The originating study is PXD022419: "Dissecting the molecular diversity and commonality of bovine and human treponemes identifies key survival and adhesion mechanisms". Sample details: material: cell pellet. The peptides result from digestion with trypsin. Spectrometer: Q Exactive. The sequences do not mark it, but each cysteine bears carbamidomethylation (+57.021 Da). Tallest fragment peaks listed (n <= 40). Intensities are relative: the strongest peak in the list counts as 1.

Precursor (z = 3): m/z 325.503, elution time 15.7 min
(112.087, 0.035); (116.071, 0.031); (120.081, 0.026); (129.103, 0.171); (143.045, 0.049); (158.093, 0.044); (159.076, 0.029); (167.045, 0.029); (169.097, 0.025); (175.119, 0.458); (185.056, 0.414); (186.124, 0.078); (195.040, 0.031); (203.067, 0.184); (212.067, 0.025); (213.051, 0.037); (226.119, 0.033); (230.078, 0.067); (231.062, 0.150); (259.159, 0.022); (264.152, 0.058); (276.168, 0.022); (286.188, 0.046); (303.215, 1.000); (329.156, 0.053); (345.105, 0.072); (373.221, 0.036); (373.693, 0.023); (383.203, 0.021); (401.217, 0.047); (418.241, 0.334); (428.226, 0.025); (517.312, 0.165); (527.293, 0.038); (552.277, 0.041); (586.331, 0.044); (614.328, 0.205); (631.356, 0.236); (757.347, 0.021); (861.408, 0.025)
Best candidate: IDDNVDKR (0.99)
Modifications: none | Chemical formula: C39H67N13O16 | Theoretical neutral mass: 973.4829 Da | Bond coverage: 7 of 7 | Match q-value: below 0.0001
Matched peaks: 303.22 (y2), 175.12 (y1), 418.24 (y3), 631.36 (y5), 614.33 (y5-NH3), 203.07 (internal DD-CO), 517.31 (y4), 231.06 (internal DD), 345.11 (internal DDN), 230.08 (internal DN), 401.22 (y3-NH3), 286.19 (y2-NH3), 158.09 (y1-NH3), 112.09 (imm(R-NH3)), 861.41 (y7), 373.69 (y6++), 259.16 (y4++)